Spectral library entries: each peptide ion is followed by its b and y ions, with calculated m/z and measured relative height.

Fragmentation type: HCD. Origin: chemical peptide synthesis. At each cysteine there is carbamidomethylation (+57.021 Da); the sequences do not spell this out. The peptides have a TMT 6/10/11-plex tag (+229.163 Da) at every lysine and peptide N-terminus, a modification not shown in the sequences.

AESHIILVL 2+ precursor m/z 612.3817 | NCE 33
384.216 ... 1.00 b5++ / 440.758 ... 0.81 b6++ / 327.674 ... 0.69 b4++ / 497.300 ... 0.32 b7++ / 654.341 ... 0.13 b4 /
231.170 ... 0.04 y2 / 767.425 ... 0.04 b5 / 546.834 ... 0.03 b8++ / 517.282 ... 0.02 b3 / 880.509 ... 0.02 b6 /
430.250 ... 0.01 b2

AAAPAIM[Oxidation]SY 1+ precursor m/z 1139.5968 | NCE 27
443.282 ... 1.00 b3 / 724.456 ... 0.68 b6 / 697.323 ... 0.54 y6 / 611.371 ... 0.40 b5 / 372.244 ... 0.26 b2 /
871.491 ... 0.20 b7 / 768.360 ... 0.12 y7 / 301.207 ... 0.10 b1 / 958.523 ... 0.10 b8 / 416.149 ... 0.06 y3 /
540.334 ... 0.05 b4 / 529.233 ... 0.03 y4 / 839.397 ... 0.03 y8

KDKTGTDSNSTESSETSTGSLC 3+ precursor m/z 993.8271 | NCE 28
179.048 ... 1.00 y1 / 292.133 ... 0.70 y2 / 717.432 ... 0.59 b7++ / 1128.084 ... 0.56 b15++ / 976.531 ... 0.55 b12++ /
1178.608 ... 0.54 b16++ / 1344.674 ... 0.45 b20++ / 1222.124 ... 0.29 b17++ / 1401.216 ... 0.29 b21++ / 1272.648 ... 0.26 b18++ /
436.186 ... 0.24 y4 / 537.234 ... 0.24 y5 / 1301.158 ... 0.23 b19++ / 351.731 ... 0.21 b2++ / 624.266 ... 0.19 y6 /
1063.563 ... 0.19 b14++ / 1020.047 ... 0.17 b13++ / 379.165 ... 0.15 y3 / 725.313 ... 0.15 y7 / 817.969 ... 0.12 b9++ /
861.485 ... 0.12 b10++ / 912.009 ... 0.09 b11++ / 702.455 ... 0.06 b2 / 587.428 ... 0.05 b1 / 659.919 ... 0.04 b6++ /
760.948 ... 0.04 b8++

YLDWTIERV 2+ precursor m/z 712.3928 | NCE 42
621.345 ... 1.00 b3 / 803.441 ... 0.50 y6 / 393.234 ... 0.44 b1 / 274.187 ... 0.27 y2 / 908.472 ... 0.25 b5 /
807.424 ... 0.22 b4 / 506.318 ... 0.18 b2 / 1031.552 ... 0.07 y8 / 617.362 ... 0.06 y5 / 1150.598 ... 0.06 b7 /
403.230 ... 0.05 y3 / 918.468 ... 0.05 y7 / 516.314 ... 0.04 y4 / 1021.556 ... 0.04 b6 / 653.853 ... 0.03 b8++ /
118.086 ... 0.02 y1

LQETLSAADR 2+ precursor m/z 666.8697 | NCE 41
175.119 ... 1.00 y1 / 701.403 ... 0.37 b4 / 343.254 ... 0.31 b1 / 600.355 ... 0.30 b3 / 471.313 ... 0.24 b2 /
733.384 ... 0.22 y7 / 990.485 ... 0.21 y9 / 901.519 ... 0.18 b6 / 1158.620 ... 0.17 b9 / 814.487 ... 0.14 b5 /
862.427 ... 0.11 y8 / 519.252 ... 0.10 y5 / 972.556 ... 0.08 b7 / 432.220 ... 0.07 y4 / 632.336 ... 0.07 y6 /
290.146 ... 0.06 y2 / 361.183 ... 0.06 y3 / 1043.593 ... 0.04 b8

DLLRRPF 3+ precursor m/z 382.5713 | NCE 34
345.197 ... 1.00 b1 / 401.258 ... 0.70 y6++ / 458.281 ... 0.53 b2 / 263.139 ... 0.23 y2 / 419.240 ... 0.12 y3 /
364.237 ... 0.11 b4++ / 571.365 ... 0.06 b3 / 442.287 ... 0.05 b5++ / 344.716 ... 0.04 y5++ / 166.086 ... 0.03 y1 /
288.174 ... 0.02 y4++

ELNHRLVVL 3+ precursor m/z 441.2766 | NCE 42
440.254 ... 1.00 b5++ / 359.213 ... 0.25 b1 / 586.340 ... 0.24 b3 / 496.796 ... 0.20 b6++ / 132.102 ... 0.18 y1 /
472.297 ... 0.12 b2 / 723.399 ... 0.09 b4 / 362.203 ... 0.08 b4++ / 546.330 ... 0.08 b7++ / 231.170 ... 0.05 y2 /
599.424 ... 0.01 y5

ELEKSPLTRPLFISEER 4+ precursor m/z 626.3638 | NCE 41
304.162 ... 1.00 y2 / 175.119 ... 0.88 y1 / 523.318 ... 0.49 b5++ / 990.525 ... 0.41 y8 / 628.387 ... 0.30 b7++ /
359.213 ... 0.28 b1 / 479.802 ... 0.24 b4++ / 780.389 ... 0.23 y6 / 520.236 ... 0.18 y4 / 633.320 ... 0.17 y5 /
601.339 ... 0.15 b3 / 776.779 ... 0.14 b16+++ / 472.297 ... 0.13 b2 / 624.045 ... 0.13 b12+++ / 678.911 ... 0.13 b8++ /
733.764 ... 0.13 b15+++ / 504.977 ... 0.11 b9+++ / 690.750 ... 0.10 b14+++ / 715.414 ... 0.08 y16+++ / 729.409 ... 0.08 y12++ /
893.473 ... 0.08 y7 / 575.022 ... 0.07 b11+++ / 661.740 ... 0.06 b13+++ / 634.705 ... 0.05 y14+++ / 772.925 ... 0.04 y13++ /
935.564 ... 0.04 b12++ / 433.204 ... 0.03 y3 / 537.327 ... 0.03 b10+++ / 1072.617 ... 0.03 y16++ / 495.766 ... 0.02 y8++ /
571.845 ... 0.02 b6++ / 573.817 ... 0.02 y9++ / 677.719 ... 0.02 y15+++ / 756.961 ... 0.02 b9++ / 862.030 ... 0.02 b11++ /
1035.622 ... 0.02 b14++ / 680.883 ... 0.01 y11++ / 1045.629 ... 0.01 b5

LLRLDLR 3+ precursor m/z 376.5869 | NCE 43
288.203 ... 1.00 y2 / 175.119 ... 0.72 y1 / 343.254 ... 0.62 b1 / 306.723 ... 0.25 b3++ / 420.779 ... 0.25 b5++ /
403.230 ... 0.17 y3 / 456.338 ... 0.14 b2 / 516.314 ... 0.11 y4 / 393.253 ... 0.07 y6++ / 336.711 ... 0.02 y5++ /
363.265 ... 0.02 b4++

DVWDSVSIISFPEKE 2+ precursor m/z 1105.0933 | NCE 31
731.414 ... 1.00 y4 / 745.372 ... 0.70 b4 / 965.514 ... 0.40 y6 / 444.266 ... 0.35 b2 / 345.197 ... 0.29 b1 /
1078.598 ... 0.28 y7 / 931.472 ... 0.25 b6 / 505.318 ... 0.23 y2 / 832.404 ... 0.22 b5 / 878.482 ... 0.22 y5 /
1018.504 ... 0.19 b7 / 630.345 ... 0.18 b3 / 1244.672 ... 0.18 b9 / 1031.567 ... 0.17 b14++ / 1278.714 ... 0.16 y9 /
1131.588 ... 0.15 b8 / 1464.815 ... 0.09 y11 / 1191.682 ... 0.07 y8 / 1331.704 ... 0.07 b10 / 634.361 ... 0.03 y3 /
1377.783 ... 0.02 y10 / 1478.773 ... 0.02 b11 / 1579.842 ... 0.02 y12 / 1765.921 ... 0.01 y13

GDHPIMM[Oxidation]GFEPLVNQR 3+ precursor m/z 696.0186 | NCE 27
539.278 ... 1.00 b3 / 726.426 ... 0.81 y6 / 1059.558 ... 0.38 y9 / 375.211 ... 0.37 b5++ / 402.219 ... 0.29 b2 /
855.468 ... 0.23 y7 / 440.731 ... 0.21 b6++ / 542.759 ... 0.17 b8++ / 514.249 ... 0.16 b7++ / 749.414 ... 0.15 b5 /
318.669 ... 0.14 b4++ / 270.142 ... 0.13 b3++ / 1002.537 ... 0.11 y8 / 1337.634 ... 0.11 y11 / 516.289 ... 0.10 y4 /
417.220 ... 0.09 y3 / 363.716 ... 0.08 y6++ / 680.815 ... 0.08 b10++ / 1206.594 ... 0.08 y10 / 175.119 ... 0.07 y1 /
629.373 ... 0.07 y5 / 636.330 ... 0.06 b4 / 880.455 ... 0.06 b6 / 616.294 ... 0.05 b9++ / 303.178 ... 0.03 y2 /
774.389 ... 0.03 y13++ / 669.321 ... 0.02 y11++ / 729.341 ... 0.01 b11++ / 1027.490 ... 0.01 b7 / 1360.623 ... 0.01 b10 /
1450.718 ... 0.01 y12